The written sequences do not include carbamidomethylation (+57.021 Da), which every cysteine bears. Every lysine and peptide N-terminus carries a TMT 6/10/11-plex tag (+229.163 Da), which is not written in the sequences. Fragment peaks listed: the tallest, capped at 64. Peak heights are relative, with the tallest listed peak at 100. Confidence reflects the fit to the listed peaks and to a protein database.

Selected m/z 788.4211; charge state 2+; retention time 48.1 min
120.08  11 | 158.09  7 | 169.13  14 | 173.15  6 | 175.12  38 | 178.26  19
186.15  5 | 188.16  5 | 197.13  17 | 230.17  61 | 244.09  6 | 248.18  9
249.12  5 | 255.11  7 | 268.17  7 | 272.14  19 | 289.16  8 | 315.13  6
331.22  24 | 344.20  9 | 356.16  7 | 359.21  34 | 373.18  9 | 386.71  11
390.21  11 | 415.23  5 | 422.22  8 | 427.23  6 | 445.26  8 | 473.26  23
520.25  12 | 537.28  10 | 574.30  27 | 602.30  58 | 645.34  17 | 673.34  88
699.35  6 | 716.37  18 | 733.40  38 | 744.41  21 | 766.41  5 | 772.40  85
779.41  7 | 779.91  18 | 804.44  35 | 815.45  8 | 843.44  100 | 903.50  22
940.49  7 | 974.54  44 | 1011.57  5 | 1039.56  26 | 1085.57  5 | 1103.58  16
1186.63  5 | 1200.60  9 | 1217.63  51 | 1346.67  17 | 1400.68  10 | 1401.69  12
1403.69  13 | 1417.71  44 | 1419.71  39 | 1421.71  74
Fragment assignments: 843.44 (b6), 673.34 (b4), 772.40 (b5), 230.17 (whole tag), 602.30 (b3), 1217.63 (y11), 974.54 (y9), 733.40 (y6), 175.12 (y1), 804.44 (y7), 359.21 (b1), 574.30 (a3), 1039.56 (b8), 331.22 (a1), 473.26 (b2), 903.50 (y8), 744.41 (a5), 272.14 (y2-NH3), 779.91 (parent-NH3(2+)), 716.37 (y6-NH3), 197.13 (PV internal), 645.34 (a4), 1103.58 (y10), 169.13 (PV-CO internal), 520.25 (y4-NH3), 120.08 (immonium F), 390.21 (y3), 537.28 (y4), 344.20 (PVF internal), 1200.60 (y11-NH3), 373.18 (y3-NH3), 289.16 (y2), 815.45 (a6), 445.26 (a2), 779.41 (parent-H2O(2+)), 268.17 (VAP internal), 158.09 (y1-NH3), 940.49 (b7), 315.13 (NEA internal), 244.09 (NE internal), 1085.57 (y10-H2O), 1011.57 (a8), 249.12 (FT internal), 1186.63 (b9), 415.23 (APVF internal)
Rank 1: ENEAVAPVFTNR (confidence 0.99)
Formula: C66[13C]4H111N18[15N]O22 | Theoretical neutral mass: 1574.8256 Da | Precursor mass error: +1.3 ppm | Explained intensity: 78% | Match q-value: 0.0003 | Neutral mass: 1574.828 Da

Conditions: Taxonomy: Cricetulus griseus. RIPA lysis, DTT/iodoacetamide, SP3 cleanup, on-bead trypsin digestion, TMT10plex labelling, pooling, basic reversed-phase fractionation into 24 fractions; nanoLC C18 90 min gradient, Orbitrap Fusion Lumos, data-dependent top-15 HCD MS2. Experimental condition: tmt channels: CHO-K1-IgG cells, CHL-YN-IgG cells, lung tissue (triplicates); fraction: 23. For digestion, trypsin was used. Spectra were acquired by HCD fragmentation; the instrument was Orbitrap Fusion Lumos.